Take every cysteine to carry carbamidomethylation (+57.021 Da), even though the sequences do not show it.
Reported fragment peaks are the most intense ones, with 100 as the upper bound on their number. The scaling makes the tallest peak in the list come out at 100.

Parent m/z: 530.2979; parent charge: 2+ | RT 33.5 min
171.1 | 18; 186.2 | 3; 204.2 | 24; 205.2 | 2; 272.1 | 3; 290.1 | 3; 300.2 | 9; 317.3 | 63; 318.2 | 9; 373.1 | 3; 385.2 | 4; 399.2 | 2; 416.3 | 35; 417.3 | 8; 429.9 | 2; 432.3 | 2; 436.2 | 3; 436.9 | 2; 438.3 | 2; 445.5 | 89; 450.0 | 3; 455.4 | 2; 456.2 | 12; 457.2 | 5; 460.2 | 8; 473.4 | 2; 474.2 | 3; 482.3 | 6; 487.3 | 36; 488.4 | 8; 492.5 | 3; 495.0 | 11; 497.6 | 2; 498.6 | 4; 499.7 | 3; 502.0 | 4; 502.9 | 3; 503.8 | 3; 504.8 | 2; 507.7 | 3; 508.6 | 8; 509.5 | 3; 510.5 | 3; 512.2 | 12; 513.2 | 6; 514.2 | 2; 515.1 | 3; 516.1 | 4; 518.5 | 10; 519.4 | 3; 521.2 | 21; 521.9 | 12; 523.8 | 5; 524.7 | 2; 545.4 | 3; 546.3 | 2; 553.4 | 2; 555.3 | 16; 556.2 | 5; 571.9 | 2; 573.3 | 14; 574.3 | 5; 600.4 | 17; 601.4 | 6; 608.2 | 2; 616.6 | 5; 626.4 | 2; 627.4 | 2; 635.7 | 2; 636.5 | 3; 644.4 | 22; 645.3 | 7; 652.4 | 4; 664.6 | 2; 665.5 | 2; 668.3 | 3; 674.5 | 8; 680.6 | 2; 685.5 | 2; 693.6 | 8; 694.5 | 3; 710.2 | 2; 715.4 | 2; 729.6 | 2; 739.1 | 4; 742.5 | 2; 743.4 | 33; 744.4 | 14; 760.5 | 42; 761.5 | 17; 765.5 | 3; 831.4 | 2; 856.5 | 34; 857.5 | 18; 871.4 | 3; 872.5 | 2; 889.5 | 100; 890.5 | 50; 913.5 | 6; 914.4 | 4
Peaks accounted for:
889.5	y(8)
445.5	y(8)++
317.3	y(3)
890.5	y(8) M+1
760.5	y(7)
487.3	y(5)
416.3	y(4)
856.5	b(8)
743.4	b(7)
204.2	y(2)
644.4	b(6)
521.2	prec-H2O++
171.1	b(2)
857.5	b(8) M+1
600.4	y(6)
761.5	y(7) M+1
555.3	b(5)-H2O
573.3	b(5)
744.4	b(7) M+1
495.0	y(9)++
300.2	b(3)
417.3	y(4) M+1
488.4	y(5) M+1
460.2	b(4)
645.3	b(6) M+1
913.5	b(9)
601.4	y(6) M+1
574.3	b(5) M+1
556.2	b(5)-H2O M+1
914.4	b(9) M+1
272.1	a(3)
186.2	y(2)-H2O
715.4	a(7)
626.4	b(6)-H2O
432.3	a(4)
Potential peptides:
1. AVECIAVLGK [very strong]
Modified residues: only the fixed ones
Molecular formula: C46H82N12O14S
Mass error: +1.7 ppm
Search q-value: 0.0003
Order not shown by the fragments: none

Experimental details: Instrument: Orbitrap Fusion ETD, CID. Fragment m/z values are accurate only to about 0.5. These are synthetic peptides, not a digest.